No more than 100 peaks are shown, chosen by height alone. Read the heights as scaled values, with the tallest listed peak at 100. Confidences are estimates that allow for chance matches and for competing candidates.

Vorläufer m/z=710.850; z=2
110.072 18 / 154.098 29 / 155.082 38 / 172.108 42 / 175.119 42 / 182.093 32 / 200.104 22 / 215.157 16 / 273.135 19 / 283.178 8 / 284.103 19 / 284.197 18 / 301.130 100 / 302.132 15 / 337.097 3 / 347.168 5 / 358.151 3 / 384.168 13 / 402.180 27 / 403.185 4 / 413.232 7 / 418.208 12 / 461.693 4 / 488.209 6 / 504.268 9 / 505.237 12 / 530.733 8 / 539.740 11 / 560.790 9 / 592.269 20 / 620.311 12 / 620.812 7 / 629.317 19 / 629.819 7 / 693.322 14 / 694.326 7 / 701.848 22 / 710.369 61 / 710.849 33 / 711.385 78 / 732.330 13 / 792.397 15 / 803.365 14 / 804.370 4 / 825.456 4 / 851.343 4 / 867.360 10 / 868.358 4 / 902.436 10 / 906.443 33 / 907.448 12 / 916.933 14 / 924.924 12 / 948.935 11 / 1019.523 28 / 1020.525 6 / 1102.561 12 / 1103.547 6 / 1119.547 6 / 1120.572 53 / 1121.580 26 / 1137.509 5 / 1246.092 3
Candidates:
- YHTINGHNAEVR[Label:13C(6)15N(4)] (almost certain)
Mods: a heavy SILAC label on R12
Formula: C54[13C]6H91N17[15N]4O19
Taxon: Mus musculus
Measured neutral mass: 1419.685 Da
Residues whose order the peaks leave open: G6-A9, V11-R12
Fragment ions:
ion	m/z
H immonium	110.072
a2	273.135
y2	284.197
b2	301.130
b2 isotope	302.132
b3-H2O	384.168
b3	402.180
b3 isotope	403.185
y3	413.232
y10(2+)	560.790
y11-H2O(2+)	620.311
y11-H2O(2+) isotope	620.812
y11(2+)	629.317
y11(2+) isotope	629.819
precursor-H2O(2+)	701.848
precursor(2+)	710.849
y7	792.397
y8	906.443
y8 isotope	907.448
y9	1019.523
y9 isotope	1020.525
y10-H2O	1102.561
y10-NH3	1103.547
y10	1120.572
y10 isotope	1121.580
b10	1137.509

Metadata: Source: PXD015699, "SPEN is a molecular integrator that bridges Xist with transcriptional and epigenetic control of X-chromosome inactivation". Source organism: Mus musculus. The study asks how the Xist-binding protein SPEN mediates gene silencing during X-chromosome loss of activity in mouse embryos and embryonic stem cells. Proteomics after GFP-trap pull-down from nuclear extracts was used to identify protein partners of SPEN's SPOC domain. Digestion of the proteins employed trypsin. MS instrument: Q Exactive HF-X | fragmentation: HCD.